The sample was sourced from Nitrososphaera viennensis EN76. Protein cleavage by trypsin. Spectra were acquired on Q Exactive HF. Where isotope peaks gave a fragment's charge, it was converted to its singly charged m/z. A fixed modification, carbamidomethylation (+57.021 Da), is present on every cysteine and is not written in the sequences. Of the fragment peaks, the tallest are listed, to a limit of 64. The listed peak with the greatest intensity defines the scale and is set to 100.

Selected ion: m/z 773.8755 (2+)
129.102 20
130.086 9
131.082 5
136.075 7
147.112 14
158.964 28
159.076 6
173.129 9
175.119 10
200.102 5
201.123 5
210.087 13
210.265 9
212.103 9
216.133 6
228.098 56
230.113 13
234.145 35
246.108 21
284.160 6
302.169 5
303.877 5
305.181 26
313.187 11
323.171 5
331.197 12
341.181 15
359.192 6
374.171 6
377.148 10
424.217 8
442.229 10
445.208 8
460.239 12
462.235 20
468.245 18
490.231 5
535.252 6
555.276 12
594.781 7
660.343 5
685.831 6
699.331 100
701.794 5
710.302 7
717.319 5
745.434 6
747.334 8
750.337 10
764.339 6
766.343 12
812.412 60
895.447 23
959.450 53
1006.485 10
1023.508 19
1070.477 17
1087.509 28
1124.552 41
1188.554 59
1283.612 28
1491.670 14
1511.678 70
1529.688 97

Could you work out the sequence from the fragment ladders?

For the precursor at m/z 773.8755 in charge state 2+, the neutral mass is 1545.736 Da.

In the y series, reading runs from the C-terminus and begins at water plus a proton (19.018):
y1 147.112: +128.094 = K
y2 234.145: +87.033 = S
y3 305.181: +71.036 = A
y4 468.245: +163.064 = Y
y5 555.276: +87.031 = S
y7 699.331: +144.055 = tentatively G + S, order unknown
y8 812.412: +113.081 = L/I
y9 959.450: +147.038 = M(+15.99)
y10 1087.509: +128.059 = Q
y11 1188.554: +101.045 = T
From the final y ion to the whole peptide (MH+): 358.19 = an open gap

Here is the b series, read from the N-terminus and starting from a proton (1.007):
b2 159.076: +158.069 = tentatively A + S, or G + T, order unknown
b3 246.108: +87.032 = S
b4 359.192: +113.084 = L/I
b5 460.239: +101.047 = T

Combined: <158.069>SLTQM(ox)L<144.055>SYASK. These steps give only the mass of each gap. L is written for L/I.

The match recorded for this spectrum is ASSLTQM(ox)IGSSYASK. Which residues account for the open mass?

158.069 = AS (calculated 158.069)
144.055 = GS (calculated 144.053)
The peptide's calculated mass is 1545.734 Da.

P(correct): 99%
Peak labels:
147.11  y1 +K
234.15  y2 +S
305.18  y3 +A
468.25  y4 +Y
555.28  y5 +S
699.33  y7 +GS
812.41  y8 +I
959.45  y9 +M(ox)
1087.51  y10 +Q
1188.55  y11 +T
594.78  y11^2+
159.08  b2 +AS
246.11  b3 +S
359.19  b4 +L
460.24  b5 +T
129.10  y1-H2O
130.09  y1-NH3
216.13  y2-H2O
895.45  y9-CH4SO
1023.51  y10-CH4SO
1070.48  y10-NH3
535.25  y10-H2O^2+
1124.55  y11-CH4SO
685.83  y13-H2O^2+
228.10  b3-H2O
341.18  b4-H2O
442.23  b5-H2O
717.32  b7-H2O
131.08  a2
331.20  a4
173.13  internal SL-CO
201.12  internal SL
212.10  internal TQ-H2O
230.11  internal TQ
284.16  internal SLT-H2O
302.17  internal SLT
377.15  internal TQM(ox)
490.23  internal LTQM(ox)
136.08  imm Y